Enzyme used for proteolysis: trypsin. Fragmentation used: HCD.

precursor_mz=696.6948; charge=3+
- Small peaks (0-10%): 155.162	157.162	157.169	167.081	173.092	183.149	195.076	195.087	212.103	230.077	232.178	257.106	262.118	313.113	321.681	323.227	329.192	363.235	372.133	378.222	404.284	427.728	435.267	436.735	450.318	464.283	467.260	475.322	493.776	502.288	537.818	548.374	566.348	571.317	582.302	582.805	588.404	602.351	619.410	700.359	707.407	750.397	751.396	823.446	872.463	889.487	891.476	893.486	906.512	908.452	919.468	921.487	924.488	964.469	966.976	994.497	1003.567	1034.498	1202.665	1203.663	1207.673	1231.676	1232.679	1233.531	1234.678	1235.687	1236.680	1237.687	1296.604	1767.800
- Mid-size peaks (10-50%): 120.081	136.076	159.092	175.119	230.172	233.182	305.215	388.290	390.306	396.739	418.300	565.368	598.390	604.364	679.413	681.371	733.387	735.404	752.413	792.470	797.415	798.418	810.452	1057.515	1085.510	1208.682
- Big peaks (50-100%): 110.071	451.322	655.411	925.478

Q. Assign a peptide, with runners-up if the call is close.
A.
  (tmtpro)-LFNMDC(cam)PNHGFK(tmtpro) | 99%

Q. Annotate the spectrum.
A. imm H 110.07; y3 655.41; y1 451.32; b5 925.48; b1 418.30; b3 679.41; tag ion 305.22; y2 598.39; b2 565.37; b6 1085.51; y4 792.47; y4++ 396.74; a6 1057.52; imm F 120.08; a1 390.31; b4 810.45; y6 1003.57; int. HG 195.09; int. PN 212.10; b8 1296.60; y5 906.51; y7++ M+1 582.81; y7++ 582.30; int. C(cam)PN 372.13; y6++ 502.29; y6-NH3++ 493.78; int. FN 262.12; b5-NH3 908.45; y5-NH3 889.49

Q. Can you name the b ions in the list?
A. b1, b2, b3, b4, b5, b6 and b8.